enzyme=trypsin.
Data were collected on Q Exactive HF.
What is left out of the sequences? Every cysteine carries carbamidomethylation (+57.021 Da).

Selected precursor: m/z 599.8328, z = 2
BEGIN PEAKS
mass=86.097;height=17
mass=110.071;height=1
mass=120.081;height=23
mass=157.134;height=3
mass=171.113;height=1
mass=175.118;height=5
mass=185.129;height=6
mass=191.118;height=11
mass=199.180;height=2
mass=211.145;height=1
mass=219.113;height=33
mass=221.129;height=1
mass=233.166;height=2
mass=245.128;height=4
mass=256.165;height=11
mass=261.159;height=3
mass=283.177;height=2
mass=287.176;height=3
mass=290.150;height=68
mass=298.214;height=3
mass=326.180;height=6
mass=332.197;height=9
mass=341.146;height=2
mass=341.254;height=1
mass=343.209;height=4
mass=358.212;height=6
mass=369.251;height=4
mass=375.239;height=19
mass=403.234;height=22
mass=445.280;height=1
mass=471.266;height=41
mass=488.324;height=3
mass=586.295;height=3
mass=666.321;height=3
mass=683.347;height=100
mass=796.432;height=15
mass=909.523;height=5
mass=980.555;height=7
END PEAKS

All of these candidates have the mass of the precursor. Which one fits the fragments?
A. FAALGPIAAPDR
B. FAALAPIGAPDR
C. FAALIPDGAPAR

C
Matches among the b and y ions: 7 for A, 7 for B and 11 for C.

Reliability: very high, 99%
Fragment matches: 175.118 is y1; 343.209 is y3; 471.266 is y5; 586.295 is y6; 683.347 is y7; 796.432 is y8; 909.523 is y9; 980.555 is y10; 219.113 is b2; 290.150 is b3; 403.234 is b4; 326.180 is y3-NH3; 666.321 is y7-NH3; 191.118 is a2; 375.239 is a4; 157.134 is internal AL-CO; 185.129 is internal AL; 211.145 is internal IP; 256.165 is internal AAL; 298.214 is internal ALI; 341.146 is internal PDGA; 369.251 is internal AALI; 86.097 is L/I immonium; 120.081 is F immonium